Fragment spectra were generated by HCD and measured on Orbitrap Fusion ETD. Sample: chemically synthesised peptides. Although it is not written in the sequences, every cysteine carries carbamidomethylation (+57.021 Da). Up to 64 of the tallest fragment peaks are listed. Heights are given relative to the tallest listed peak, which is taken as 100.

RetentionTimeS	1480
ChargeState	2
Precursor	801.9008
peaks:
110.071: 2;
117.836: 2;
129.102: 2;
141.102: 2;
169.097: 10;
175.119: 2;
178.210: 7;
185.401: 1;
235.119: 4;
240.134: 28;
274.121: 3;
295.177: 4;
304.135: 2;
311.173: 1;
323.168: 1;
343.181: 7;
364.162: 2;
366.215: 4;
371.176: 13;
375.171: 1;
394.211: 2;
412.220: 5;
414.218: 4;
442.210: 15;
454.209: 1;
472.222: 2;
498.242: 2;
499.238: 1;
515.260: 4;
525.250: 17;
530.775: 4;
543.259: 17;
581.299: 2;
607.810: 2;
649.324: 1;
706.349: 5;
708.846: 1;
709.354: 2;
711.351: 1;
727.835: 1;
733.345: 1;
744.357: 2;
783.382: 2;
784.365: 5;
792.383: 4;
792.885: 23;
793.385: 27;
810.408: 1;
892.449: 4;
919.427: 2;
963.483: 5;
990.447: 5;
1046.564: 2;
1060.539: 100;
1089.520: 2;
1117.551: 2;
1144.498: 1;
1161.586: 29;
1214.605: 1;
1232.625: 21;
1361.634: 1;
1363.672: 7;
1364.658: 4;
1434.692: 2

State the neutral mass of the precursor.
1601.787 Da, obtained as 2 × (m/z − 1.00728).

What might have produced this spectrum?
1. PAAMATPAVSGSNSVSR (99%)

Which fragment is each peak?
y(1) 175.119, y(6) 649.324, y(7) 706.349, y(8) 793.385, y(9) 892.449, y(10) 963.483, y(11) 1060.539, y(11)++ 530.775, y(12) 1161.586, y(12)++ 581.299, y(13) 1232.625, y(14) 1363.672, y(15) 1434.692, b(2) 169.097, b(3) 240.134, b(4) 371.176, b(5) 442.210, b(6) 543.259, b(8) 711.351, b(9) 810.408, y(13)-H2O 1214.605, y(13)-H2O++ 607.810, y(15)-H2O++ 708.846, b(6)-H2O 525.250, a(2) 141.102, a(4) 343.181, a(5) 414.218, a(6) 515.260, parent-H2O++ 792.885, int(AAM) 274.121, int(MAT) 304.135, int(AMAT) 375.171, int(PAVSG) 412.220, y(15)-H2O++ iso1 709.354, y(14) iso1 1364.658

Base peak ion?
Identity of m/z 1060.539: y(11) - the last 11 residues (PAVSGSNSVSR), charge 1+.

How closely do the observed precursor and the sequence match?
Theoretical m/z 801.8989; mass error +2.4 ppm.